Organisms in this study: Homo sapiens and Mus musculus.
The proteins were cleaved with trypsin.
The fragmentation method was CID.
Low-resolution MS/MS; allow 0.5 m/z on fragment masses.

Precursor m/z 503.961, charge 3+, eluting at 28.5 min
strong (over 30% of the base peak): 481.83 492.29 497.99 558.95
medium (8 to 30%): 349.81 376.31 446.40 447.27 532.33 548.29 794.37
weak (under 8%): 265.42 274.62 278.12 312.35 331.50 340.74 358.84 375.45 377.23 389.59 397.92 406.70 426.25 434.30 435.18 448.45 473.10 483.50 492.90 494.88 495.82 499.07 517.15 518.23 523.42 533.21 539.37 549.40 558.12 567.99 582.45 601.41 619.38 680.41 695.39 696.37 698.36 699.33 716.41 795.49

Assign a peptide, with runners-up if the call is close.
{"(tmt)-SISYNPATAK(tmt)": "very strong, 99%"}

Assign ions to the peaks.
497.99,precursor-H2O+++
481.83,b7++
558.95,b9-H2O++
548.29,y3
349.81,y5-H2O++
376.31,y1
447.27,y2
446.40,b6++
794.37,b5
358.84,y5++
567.99,b9++
523.42,b8-H2O++
549.40,y3 isotope
274.62,y3++
698.36,y5-H2O
517.15,b3
795.49,b5 isotope
377.23,y1 isotope
448.45,y2 isotope
699.33,y5-H2O isotope

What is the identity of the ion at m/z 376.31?
m/z 376.31 is due to y1, that is, the last residue (K), charge 1+.

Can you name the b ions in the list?
b3, b5, b6, b7 and b9.

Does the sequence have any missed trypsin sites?
No, none.